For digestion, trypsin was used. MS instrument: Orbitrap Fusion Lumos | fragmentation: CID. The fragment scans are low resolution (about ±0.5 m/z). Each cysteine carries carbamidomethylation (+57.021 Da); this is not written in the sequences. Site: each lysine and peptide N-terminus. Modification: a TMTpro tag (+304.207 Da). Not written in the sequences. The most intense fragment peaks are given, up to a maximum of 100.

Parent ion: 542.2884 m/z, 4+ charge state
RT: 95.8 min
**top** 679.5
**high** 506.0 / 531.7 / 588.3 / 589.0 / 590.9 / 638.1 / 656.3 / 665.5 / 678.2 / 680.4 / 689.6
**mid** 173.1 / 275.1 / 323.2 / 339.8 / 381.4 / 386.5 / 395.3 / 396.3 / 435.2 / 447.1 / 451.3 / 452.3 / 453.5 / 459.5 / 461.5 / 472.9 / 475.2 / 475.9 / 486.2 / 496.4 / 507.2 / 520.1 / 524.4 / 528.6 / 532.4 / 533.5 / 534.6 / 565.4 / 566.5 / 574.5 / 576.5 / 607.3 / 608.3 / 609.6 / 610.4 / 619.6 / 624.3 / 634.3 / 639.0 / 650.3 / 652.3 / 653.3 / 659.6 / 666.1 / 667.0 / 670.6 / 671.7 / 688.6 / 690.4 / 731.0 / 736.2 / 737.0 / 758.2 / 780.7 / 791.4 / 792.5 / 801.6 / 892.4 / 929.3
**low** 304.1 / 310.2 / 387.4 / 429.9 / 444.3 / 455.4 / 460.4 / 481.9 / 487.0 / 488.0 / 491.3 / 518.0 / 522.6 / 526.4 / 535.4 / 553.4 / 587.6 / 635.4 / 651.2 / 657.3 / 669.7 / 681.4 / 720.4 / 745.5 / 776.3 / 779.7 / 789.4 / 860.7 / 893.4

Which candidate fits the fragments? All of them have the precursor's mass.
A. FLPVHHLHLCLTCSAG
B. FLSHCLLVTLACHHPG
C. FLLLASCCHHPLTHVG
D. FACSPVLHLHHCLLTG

Answer: B

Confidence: 99%
Peak annotations: 173.1 -> y(2) | 310.2 -> y(3) | 607.3 -> y(5) | 678.2 -> y(6) | 339.8 -> y(6)²⁺ | 791.4 -> y(7) | 396.3 -> y(7)²⁺ | 892.4 -> y(8) | 609.6 -> y(11)²⁺ | 689.6 -> y(12)²⁺ | 758.2 -> y(13)²⁺ | 506.0 -> y(13)³⁺ | 452.3 -> b(1) | 565.4 -> b(2) | 652.3 -> b(3) | 789.4 -> b(4) | 395.3 -> b(4)²⁺ | 475.2 -> b(5)²⁺ | 531.7 -> b(6)²⁺ | 588.3 -> b(7)²⁺ | 638.1 -> b(8)²⁺ | 688.6 -> b(9)²⁺ | 780.7 -> b(11)²⁺ | 929.3 -> b(13)²⁺ | 665.5 -> b(14)³⁺ | 634.3 -> b(3)-H2O | 679.5 -> b(9)-H2O²⁺ | 447.1 -> y(4) or y(8)²⁺ | 608.3 -> y(5)+i | 635.4 -> b(3)-H2O+i | 653.3 -> b(3)+i | 893.4 -> y(8)+i